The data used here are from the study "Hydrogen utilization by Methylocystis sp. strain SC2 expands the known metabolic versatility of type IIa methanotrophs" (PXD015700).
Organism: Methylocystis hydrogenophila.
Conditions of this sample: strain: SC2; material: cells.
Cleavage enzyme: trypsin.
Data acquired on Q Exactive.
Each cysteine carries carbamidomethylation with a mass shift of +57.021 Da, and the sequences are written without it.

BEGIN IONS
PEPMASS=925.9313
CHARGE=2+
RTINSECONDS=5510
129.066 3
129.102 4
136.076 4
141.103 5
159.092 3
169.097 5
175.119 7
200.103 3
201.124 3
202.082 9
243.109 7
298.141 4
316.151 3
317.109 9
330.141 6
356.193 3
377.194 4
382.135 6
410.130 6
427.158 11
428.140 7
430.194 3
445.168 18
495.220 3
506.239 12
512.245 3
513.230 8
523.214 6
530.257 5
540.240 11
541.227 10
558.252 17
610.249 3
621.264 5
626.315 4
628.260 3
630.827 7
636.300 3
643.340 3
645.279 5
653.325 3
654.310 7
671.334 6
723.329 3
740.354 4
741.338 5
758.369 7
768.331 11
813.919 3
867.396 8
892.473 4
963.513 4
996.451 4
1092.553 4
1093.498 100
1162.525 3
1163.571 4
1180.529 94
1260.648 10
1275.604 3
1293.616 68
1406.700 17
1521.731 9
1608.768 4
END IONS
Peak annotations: y1 = 175.119; y3 = 377.194; y4 = 506.239; y5 = 621.264; y6 = 768.331; y7 = 867.396; y8 = 996.451; y9 = 1093.498; y10 = 1180.529; y11 = 1293.616; y12 = 1406.700; y13 = 1521.731; y14 = 1608.768; b2 = 129.066; b3 = 243.109; b4 = 330.141; b5 = 445.168; b6 = 558.252; b7 = 671.334; b8 = 758.369; y10-H2O = 1162.525; y11-H2O = 1275.604; b5-H2O = 427.158; b5-NH3 = 428.140; b6-H2O = 540.240; b6-NH3 = 541.227; b7-H2O = 653.325; b7-NH3 = 654.310; b8-H2O = 740.354; b8-NH3 = 741.338; a6 = 530.257; a7 = 643.340; LS internal = 201.124; NS internal = 202.082; SDI-H2O internal = 298.141; SDI internal = 316.151; NSD internal = 317.109; NSDI internal = 430.194
Putative peptide: GANSDILSPEVFDEMAR (confident, 99%)
Molecular formula: C78H123N21O29S | Matched intensity: 82% | Bonds covered: 14 of 16 | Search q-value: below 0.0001 | Measured neutral mass: 1849.848 Da | Stretches of unproven order: G1-A2, M15-A16